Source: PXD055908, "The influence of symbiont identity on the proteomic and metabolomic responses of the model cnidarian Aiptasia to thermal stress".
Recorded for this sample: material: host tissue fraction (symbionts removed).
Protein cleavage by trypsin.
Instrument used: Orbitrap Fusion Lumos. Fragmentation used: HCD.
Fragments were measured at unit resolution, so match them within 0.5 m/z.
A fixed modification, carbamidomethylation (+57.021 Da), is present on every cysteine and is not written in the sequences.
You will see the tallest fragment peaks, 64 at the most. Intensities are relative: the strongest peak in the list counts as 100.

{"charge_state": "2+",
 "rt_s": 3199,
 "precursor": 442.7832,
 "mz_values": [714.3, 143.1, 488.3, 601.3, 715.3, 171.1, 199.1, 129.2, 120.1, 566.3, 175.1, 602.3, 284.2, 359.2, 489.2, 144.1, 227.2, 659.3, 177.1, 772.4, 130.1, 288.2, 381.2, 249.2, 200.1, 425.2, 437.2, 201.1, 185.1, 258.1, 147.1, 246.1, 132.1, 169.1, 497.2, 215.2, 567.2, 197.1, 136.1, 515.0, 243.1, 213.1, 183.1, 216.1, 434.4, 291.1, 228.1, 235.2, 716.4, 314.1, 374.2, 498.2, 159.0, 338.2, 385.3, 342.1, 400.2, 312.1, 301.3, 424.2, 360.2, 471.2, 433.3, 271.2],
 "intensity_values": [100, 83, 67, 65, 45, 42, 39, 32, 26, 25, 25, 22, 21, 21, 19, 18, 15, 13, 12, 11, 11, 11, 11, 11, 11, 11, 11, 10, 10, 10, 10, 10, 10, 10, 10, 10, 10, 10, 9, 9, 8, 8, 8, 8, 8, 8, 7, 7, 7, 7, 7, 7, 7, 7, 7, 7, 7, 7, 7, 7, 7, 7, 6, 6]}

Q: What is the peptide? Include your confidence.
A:
#1 AVLIEALR (prob. 0.99)

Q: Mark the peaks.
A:
175.1 y1
288.2 y2
359.2 y3
488.3 y4
601.3 y5
301.3 y5 2+
714.3 y6
171.1 b2
284.2 b3
271.2 y2-NH3
471.2 y4-NH3
143.1 a2
360.2 y3 M+1
489.2 y4 M+1
602.3 y5 M+1
715.3 y6 M+1

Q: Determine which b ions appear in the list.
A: b2 and b3.